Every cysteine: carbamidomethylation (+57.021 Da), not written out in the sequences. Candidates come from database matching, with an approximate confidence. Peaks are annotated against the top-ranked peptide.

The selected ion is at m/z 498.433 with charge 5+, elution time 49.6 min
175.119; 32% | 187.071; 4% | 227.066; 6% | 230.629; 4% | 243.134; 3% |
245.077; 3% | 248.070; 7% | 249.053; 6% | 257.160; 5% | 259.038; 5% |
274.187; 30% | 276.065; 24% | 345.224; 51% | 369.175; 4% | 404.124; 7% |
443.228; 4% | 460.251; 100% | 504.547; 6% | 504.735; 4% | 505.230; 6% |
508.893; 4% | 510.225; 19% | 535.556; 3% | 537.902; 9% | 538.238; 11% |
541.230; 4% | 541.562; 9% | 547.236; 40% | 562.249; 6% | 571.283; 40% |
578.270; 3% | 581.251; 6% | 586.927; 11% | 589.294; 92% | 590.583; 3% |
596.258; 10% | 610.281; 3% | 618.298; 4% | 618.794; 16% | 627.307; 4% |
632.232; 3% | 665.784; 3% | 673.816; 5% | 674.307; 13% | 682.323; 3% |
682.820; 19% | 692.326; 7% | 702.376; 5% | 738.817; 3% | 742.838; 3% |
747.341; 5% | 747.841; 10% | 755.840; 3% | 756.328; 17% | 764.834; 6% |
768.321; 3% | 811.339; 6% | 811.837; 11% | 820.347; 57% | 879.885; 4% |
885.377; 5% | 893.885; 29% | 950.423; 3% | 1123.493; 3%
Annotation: y1 (175.12) | internal N[+0.9840]A (187.07) | internal ED-18 (227.07) | y4^2+ (230.63) | internal LE (243.13) | internal ED (245.08) | a2 (248.07) | y2-17 (257.16) | y2 (274.19) | b2 (276.07) | y3 (345.22) | b3 (404.12) | y4-17 (443.23) | y4 (460.25) | b12^3+ (504.55) | internal FLED (505.23) | b13^3+ (547.24) | y5-18 (571.28) | y5 (589.29) | b14^3+ (596.26) | b5 (632.23) | b11-18^2+ (665.78) | y6 (702.38) | b13-18^2+ (811.34) | b13-17^2+ (811.84) | b13^2+ (820.35) | b14-17^2+ (885.38) | b14^2+ (893.89) | b15^2+ (950.42)
Candidate: DCQLN[+0.9840]AHKDHQYQFLEDAVR
Estimated probability: 0.85
Other contenders: DCQLNAHKDHQ[+0.9840]YQFLEDAVR (prob. 0.10)
The doubt is over which residue is modified.
Chemical formula: C106H158N32O36S; Share of listed intensity explained: 71%; Bond coverage: 11 of 19; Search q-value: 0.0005; Source protein: Transcription intermediary factor 1-beta (TRIM28, Q13263); Protein positions: 231-250; Neutral mass: 2487.129 Da; Order not shown by the fragments: D1-C2, L4-N5, A6-Y12

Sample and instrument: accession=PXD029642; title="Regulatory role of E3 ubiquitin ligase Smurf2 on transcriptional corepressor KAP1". Species: Homo sapiens. Protease: trypsin. Mass spectrometer Q Exactive, fragmentation HCD.